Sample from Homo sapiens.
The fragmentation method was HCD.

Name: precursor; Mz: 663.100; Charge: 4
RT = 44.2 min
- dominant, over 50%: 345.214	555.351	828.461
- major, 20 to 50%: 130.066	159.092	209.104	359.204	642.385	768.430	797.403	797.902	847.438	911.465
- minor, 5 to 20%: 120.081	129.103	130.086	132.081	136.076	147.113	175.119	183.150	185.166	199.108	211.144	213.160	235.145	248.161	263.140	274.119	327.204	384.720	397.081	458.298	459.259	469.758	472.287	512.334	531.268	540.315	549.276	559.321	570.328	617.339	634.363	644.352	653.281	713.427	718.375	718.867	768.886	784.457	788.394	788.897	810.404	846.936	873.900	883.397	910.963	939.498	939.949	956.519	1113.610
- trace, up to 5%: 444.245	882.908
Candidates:
1) AHNGKQYRYVFATGVQWSPIPTK at M+1 | probable
Modified residues: none; Molecular formula: C123H182N34O32; Theoretical neutral mass: 2647.3659 Da; Species: Homo sapiens; Precursor neutral mass: 2648.371 Da (M+1 peak)
Explained peaks: 345.214 [y(3)], 828.461 [y(7)], 555.351 [y(5)], 642.385 [y(6)], 797.902 [b(14)(2+) M+1], 159.092 [imm(W)], 797.403 [b(14)(2+)], 911.465 [b(16)(2+) M+1], 209.104 [b(2)], 847.438 [b(15)(2+) M+1], 846.936 [b(15)(2+)], 939.498 [y(8)-NH3], 136.076 [imm(Y)], 910.963 [b(16)(2+)], 956.519 [y(8)], 129.103 [y(1)-H2O], 147.113 [y(1)], 788.897 [b(14)-NH3(2+)], 788.394 [b(14)-H2O(2+)], 235.145 [int YV-CO], 183.150 [int PI-CO], 120.081 [imm(F)], 469.758 [y(8)-H2O(2+)], 327.204 [y(3)-H2O], 718.375 [b(12)(2+)], 130.086 [y(1)-NH3], 248.161 [y(2)], 199.108 [int PT], 274.119 [int WS], 263.140 [int YV], 458.298 [y(4)], 211.144 [int PI], 617.339 [y(16)(3+)], 768.886 [b(13)(2+)]